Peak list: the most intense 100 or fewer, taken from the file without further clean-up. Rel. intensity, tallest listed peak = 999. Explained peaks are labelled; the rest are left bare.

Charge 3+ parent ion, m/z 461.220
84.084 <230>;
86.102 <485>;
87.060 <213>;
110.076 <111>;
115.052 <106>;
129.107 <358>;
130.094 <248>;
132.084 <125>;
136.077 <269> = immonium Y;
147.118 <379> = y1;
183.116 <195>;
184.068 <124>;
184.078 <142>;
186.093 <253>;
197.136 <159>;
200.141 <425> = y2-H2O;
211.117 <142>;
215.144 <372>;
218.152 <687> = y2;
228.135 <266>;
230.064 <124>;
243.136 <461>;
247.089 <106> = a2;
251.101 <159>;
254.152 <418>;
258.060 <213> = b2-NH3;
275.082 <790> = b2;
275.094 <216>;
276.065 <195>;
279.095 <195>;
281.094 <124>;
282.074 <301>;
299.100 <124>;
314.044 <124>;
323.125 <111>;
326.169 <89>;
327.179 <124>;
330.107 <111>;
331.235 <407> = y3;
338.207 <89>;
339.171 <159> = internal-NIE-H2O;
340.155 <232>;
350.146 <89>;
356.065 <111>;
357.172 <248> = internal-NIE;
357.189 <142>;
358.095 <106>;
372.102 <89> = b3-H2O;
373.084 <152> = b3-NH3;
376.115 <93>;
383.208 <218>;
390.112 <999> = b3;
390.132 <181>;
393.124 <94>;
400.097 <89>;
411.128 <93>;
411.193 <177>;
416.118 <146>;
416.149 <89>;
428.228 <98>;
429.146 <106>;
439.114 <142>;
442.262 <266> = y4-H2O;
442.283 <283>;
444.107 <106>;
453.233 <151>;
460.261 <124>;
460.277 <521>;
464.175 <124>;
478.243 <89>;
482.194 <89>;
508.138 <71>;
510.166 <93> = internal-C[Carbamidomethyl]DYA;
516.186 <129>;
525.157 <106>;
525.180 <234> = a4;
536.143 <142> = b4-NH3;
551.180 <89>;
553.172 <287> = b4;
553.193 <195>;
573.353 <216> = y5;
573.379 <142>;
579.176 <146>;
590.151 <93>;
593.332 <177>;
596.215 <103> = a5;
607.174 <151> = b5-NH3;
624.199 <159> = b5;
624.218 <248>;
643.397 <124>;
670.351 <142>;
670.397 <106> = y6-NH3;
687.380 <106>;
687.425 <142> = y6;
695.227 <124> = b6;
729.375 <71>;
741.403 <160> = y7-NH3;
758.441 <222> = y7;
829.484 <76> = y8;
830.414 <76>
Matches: {"NC[Carbamidomethyl]DYAANIEIAK": "99%"}
Formula: C58H92N16O21S | Theoretical neutral mass: 1380.6344 Da | Species: Helicobacter pylori

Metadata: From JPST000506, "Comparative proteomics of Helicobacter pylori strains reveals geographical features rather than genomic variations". Sample details: organism: Helicobacter pylori. Digestion protease: trypsin.